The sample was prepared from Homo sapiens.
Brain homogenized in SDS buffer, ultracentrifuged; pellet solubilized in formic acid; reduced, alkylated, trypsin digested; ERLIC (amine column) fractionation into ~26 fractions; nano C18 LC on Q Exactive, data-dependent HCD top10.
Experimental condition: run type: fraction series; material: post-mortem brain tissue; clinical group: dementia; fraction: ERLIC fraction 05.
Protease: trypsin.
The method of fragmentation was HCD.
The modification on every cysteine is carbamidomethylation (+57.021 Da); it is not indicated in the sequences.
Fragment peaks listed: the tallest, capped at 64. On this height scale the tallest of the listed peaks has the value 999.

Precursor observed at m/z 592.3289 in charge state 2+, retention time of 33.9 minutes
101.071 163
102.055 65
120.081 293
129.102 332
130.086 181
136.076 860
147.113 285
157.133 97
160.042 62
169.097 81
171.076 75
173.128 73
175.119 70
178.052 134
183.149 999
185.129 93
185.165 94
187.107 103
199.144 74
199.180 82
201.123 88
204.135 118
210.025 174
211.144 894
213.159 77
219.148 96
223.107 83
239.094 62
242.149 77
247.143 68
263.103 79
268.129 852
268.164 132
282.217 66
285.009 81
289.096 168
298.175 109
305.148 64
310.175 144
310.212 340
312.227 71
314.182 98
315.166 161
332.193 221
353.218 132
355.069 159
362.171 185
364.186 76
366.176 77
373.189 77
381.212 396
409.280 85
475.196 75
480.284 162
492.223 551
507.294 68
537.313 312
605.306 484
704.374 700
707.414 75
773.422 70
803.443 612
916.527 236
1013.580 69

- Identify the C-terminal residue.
  It is lysine (K).

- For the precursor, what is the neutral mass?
  First m/z − 1.00728, then × 2: 1182.643 Da.

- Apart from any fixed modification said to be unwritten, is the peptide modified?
  Yes. Modification list: acetylation on the N-terminus.

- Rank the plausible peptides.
  (ac)-GAPLVVICQGK
Conf.: very strong, 99%
Other candidates: none in contention

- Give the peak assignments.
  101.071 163 Q immonium
102.055 65 unknown
120.081 293 unknown
129.102 332 y1-H2O+
130.086 181 y1-NH3+
136.076 860 unknown
147.113 285 y1+
157.133 97 unknown
160.042 62 unknown
169.097 81 int. AP
171.076 75 b2+
173.128 73 unknown
175.119 70 unknown
178.052 134 unknown
183.149 999 int. PL-CO
185.129 93 unknown
185.165 94 int. LV-CO
187.107 103 y2-NH3+
199.144 74 int. VV
199.180 82 unknown
201.123 88 unknown
204.135 118 y2+
210.025 174 unknown
211.144 894 int. PL
213.159 77 int. LV
219.148 96 unknown
223.107 83 unknown
239.094 62 unknown
242.149 77 unknown
247.143 68 unknown
263.103 79 unknown
268.129 852 b3+
268.164 132 unknown
282.217 66 unknown
285.009 81 unknown
289.096 168 int. CQ
298.175 109 unknown
305.148 64 unknown
310.175 144 unknown
310.212 340 int. PLV
312.227 71 int. LVV
314.182 98 y3-H2O+
315.166 161 y3-NH3+
332.193 221 y3+
353.218 132 a4+
355.069 159 unknown
362.171 185 unknown
364.186 76 unknown
366.176 77 unknown
373.189 77 int. VIC
381.212 396 b4+
409.280 85 int. PLVV
475.196 75 y4-NH3+
480.284 162 b5+
492.223 551 y4+
507.294 68 y9++
537.313 312 unknown
605.306 484 y5+
704.374 700 y6+
707.414 75 unknown
773.422 70 unknown
803.443 612 y7+
916.527 236 y8+
1013.580 69 y9+

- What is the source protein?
  Dihydropyrimidinase-related protein 3 (DPYSL3, Q14195), residues 441 to 451.

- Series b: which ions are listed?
  b2, b3, b4 and b5.

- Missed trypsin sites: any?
  There are none.